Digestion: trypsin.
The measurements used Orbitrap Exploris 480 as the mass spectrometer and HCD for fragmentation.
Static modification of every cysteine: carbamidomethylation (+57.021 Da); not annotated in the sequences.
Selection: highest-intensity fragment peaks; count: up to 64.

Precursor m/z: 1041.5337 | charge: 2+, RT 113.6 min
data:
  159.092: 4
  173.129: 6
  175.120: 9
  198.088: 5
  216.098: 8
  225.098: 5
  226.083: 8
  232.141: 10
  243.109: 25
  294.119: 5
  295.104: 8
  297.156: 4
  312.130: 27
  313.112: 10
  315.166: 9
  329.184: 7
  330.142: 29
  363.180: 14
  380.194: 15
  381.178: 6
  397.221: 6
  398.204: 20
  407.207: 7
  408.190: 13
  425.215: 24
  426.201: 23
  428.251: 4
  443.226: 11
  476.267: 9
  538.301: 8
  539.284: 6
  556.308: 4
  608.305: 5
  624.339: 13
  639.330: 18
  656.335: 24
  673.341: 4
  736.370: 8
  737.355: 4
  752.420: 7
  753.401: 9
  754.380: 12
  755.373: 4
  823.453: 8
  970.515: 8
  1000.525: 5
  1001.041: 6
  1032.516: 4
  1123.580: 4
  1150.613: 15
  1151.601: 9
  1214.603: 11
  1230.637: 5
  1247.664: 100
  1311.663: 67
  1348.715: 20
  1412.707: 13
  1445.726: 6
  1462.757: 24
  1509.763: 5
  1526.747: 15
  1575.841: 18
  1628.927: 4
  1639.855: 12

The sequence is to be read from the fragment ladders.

The precursor at m/z 1041.5337 with charge 2+ has a neutral mass of 2081.053 Da.

y series, read from the C-terminus, starting from water plus a proton (19.018):
y1 175.120: +156.102 = R
y2 232.141: +57.021 = G
y3 363.180: +131.039 = M
y4 476.267: +113.087 = L/I
y5 639.330: +163.063 = Y
y6 752.420: +113.090 = L/I
y7 823.453: +71.033 = A
y8 970.515: +147.062 = F
y10 1214.603: +244.088 = a gap consistent with D + E, or M(+15.99) + P
y11 1311.663: +97.060 = P
y12 1412.707: +101.044 = T
y13 1526.747: +114.040 = N
MH+ - last y ion: 555.31 = an open gap

The b-ion series, read from the N-terminus, with a start of 1.007 (one proton):
b2 243.109: +242.102 = a gap consistent with N + Q
b3 330.142: +87.033 = S
b4 443.226: +113.084 = L/I
b5 556.308: +113.082 = L/I

What the steps support is <242.102>SLLNTP<244.088>FALYLMGR; they leave the rest open. L = Leu or Ile.

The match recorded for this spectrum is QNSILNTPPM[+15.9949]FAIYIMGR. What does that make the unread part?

QN accounts for the 242.102 gap (calc. 242.102).
PM[+15.9949] accounts for the 244.088 gap (calc. 244.088).
The whole peptide comes to 2081.044 Da, against 2081.053 measured.

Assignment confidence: 0.99
Peaks accounted for: y1 at 175.120, y2 at 232.141, y3 at 363.180, y4 at 476.267, y5 at 639.330, y6 at 752.420, y7 at 823.453, y8 at 970.515, y10 at 1214.603, y11 at 1311.663, y11(2+) at 656.335, y12 at 1412.707, y13 at 1526.747, b2 at 243.109, b3 at 330.142, b4 at 443.226, b5 at 556.308, y10-64 at 1150.613, y11-64 at 1247.664, y11-64(2+) at 624.339, y12-64 at 1348.715, y13-64 at 1462.757, y13-17(2+) at 755.373, y14-64 at 1575.841, b2-18 at 225.098, b2-17 at 226.083, b3-18 at 312.130, b3-17 at 313.112, b4-18 at 425.215, b4-17 at 426.201, b5-18 at 538.301, b5-17 at 539.284, b7-17 at 754.380, p-18(2+) at 1032.516, int NT-18 at 198.088, int NT at 216.098, int NSI-18 at 297.156, int NSI at 315.166, int LNT at 329.184, int NSIL at 428.251, int PPM[+15.9949]FAI at 673.341